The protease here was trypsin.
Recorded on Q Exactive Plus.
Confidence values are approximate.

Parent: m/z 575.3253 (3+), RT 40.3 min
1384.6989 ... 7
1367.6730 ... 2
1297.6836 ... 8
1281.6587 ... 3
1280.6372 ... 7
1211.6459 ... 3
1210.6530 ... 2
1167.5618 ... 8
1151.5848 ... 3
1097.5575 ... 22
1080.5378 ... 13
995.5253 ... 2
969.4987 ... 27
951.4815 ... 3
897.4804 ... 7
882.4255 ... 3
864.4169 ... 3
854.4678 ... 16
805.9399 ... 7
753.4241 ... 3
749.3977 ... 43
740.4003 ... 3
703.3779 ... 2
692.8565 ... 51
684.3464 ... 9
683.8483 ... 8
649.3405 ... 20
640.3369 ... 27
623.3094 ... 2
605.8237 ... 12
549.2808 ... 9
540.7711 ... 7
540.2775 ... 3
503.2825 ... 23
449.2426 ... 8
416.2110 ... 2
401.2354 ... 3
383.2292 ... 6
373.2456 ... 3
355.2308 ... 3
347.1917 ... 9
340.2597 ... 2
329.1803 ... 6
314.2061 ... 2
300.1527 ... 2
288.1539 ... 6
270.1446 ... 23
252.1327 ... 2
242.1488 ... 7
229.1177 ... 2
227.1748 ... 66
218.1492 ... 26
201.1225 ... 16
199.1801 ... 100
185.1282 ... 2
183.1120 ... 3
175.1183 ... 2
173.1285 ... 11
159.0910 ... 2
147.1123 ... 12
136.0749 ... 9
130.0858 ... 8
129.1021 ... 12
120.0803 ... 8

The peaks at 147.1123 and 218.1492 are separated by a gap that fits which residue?
They sit 71.0369 apart, and that matches alanine (A) (residue mass 71.0371).

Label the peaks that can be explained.
y1-H2O (129.10), y1-NH3 (130.09), y1 (147.11), a2 (199.18), y2-NH3 (201.12), y2 (218.15), b2 (227.17), int(VE) (229.12), int(LQ) (242.15), int(ISS-H2O) (270.14), int(ISS) (288.15), int(VEA) (300.15), int(LIS) (314.21), y3-H2O (329.18), b3 (340.26), y3 (347.19), int(SSLQ) (416.21), y5 (503.28), y10-H2O++ (540.28), y10-NH3++ (540.77), y10++ (549.28), y11++ (605.82), y6-NH3 (623.31), y6 (640.34), y12++ (649.34), y13-H2O++ (683.85), y13-NH3++ (684.35), y13++ (692.86), y14++ (749.40), y7 (753.42), y15++ (805.94), y8 (854.47), y9-H2O (951.48), y9 (969.50), y10-NH3 (1080.54), y10 (1097.56), y12-NH3 (1280.64), y12 (1297.68), y13-NH3 (1367.67), y13 (1384.70)

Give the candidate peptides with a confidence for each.
ILISSLQDTLHGVEAK
Confidence: very high
Other contenders: n/a